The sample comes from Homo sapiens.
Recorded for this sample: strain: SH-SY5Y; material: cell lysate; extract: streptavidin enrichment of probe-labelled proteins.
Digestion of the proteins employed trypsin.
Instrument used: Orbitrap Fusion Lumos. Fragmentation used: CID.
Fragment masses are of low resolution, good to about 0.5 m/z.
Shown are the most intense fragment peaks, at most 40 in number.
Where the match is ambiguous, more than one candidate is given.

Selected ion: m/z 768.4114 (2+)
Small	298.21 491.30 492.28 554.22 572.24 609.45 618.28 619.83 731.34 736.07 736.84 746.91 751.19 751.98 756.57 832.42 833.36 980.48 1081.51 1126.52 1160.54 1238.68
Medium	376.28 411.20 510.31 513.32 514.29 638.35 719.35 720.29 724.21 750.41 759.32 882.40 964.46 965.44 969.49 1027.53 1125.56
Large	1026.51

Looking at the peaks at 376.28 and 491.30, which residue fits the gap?
For a gap of 115.02, the match is aspartate (D), with residue mass 115.03.

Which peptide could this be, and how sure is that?
TPVLVGSDEFDK[TMT6plex]
How sure: 99%
Other possibilities: n/a

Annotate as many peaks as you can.
b3 298.21, y1 376.28, b4 411.20, y2 491.30, b5-18 492.28, b5 510.31, y9^2 619.83, y3 638.35, y4-17 750.41, precursor-18^2 759.32, y5 882.40, y6 969.49, y7 1026.51, y8 1125.56, y8 iso1 1126.52, b11 1160.54, y9 1238.68

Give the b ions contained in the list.
b3, b4, b5 and b11.

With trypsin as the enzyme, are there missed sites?
No.

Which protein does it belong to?
Eukaryotic translation initiation factor 2-alpha kinase 3 (EIF2AK3, Q9NZJ5), residues 441 to 452.

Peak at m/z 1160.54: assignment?
The signal at m/z 1160.54 corresponds to b11, namely the first 11 residues (TPVLVGSDEFD), charge 1+.